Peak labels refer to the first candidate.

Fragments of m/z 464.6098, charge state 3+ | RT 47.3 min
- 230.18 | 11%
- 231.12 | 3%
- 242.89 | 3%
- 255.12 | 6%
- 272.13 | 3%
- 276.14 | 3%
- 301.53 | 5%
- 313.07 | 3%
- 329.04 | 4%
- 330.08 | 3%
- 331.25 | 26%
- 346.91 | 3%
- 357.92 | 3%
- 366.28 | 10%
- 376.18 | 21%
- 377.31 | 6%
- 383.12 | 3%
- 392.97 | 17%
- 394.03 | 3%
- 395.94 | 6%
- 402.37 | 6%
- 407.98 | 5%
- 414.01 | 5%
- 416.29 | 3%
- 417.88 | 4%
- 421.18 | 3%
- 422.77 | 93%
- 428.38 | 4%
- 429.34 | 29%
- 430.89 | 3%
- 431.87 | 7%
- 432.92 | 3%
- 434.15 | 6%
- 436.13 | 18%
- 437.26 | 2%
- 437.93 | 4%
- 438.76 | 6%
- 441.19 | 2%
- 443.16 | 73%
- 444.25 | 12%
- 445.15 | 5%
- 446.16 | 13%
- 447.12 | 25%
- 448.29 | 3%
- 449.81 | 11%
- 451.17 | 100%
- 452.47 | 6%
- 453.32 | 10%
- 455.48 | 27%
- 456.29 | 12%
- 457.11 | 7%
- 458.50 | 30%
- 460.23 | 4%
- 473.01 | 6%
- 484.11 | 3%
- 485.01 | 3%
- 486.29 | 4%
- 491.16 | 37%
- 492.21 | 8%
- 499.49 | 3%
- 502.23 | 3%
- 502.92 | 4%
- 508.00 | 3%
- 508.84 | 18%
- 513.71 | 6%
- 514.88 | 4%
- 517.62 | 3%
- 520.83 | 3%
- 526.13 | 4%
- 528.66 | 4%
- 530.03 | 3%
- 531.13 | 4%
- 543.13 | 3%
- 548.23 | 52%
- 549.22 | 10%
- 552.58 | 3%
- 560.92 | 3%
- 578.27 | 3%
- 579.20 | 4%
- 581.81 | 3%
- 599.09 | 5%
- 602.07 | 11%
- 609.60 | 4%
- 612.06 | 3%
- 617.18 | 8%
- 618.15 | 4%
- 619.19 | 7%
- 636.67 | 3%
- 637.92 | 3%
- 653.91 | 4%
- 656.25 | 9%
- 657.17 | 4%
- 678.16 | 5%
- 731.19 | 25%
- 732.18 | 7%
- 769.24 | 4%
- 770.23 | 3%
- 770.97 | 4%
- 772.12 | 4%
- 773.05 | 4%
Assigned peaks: y1 +K[TMT6plex] at 376.18; y2 +D at 491.16; y3 +G at 548.23; b5 at 731.19; b5 2+ at 366.28; b6 2+ +L at 422.77; b7 2+ +G at 451.17; b8 2+ +D at 508.84; y4 2+ or b1 at 331.25; y1 13C at 377.31; y2 13C at 492.21; y3 13C at 549.22; b5 13C at 732.18
Putative peptide: [TMT6plex]-TGTLELGDK[TMT6plex]
Confidence in the match: confident
Formula: C55[13C]8H108N12[15N]2O20
Precursor mass error: +0.2 ppm
Matched intensity: 41%
Backbone bonds with an ion: 4 of 8
Measured neutral mass: 1390.808 Da
Order not shown by the fragments: T1-E5

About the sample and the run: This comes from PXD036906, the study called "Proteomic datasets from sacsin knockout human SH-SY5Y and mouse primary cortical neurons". Organism: Mus musculus. Proteolytic enzyme: trypsin. Tandem mass spectra were obtained by CID. Expect fragment mass errors of up to 0.5 m/z.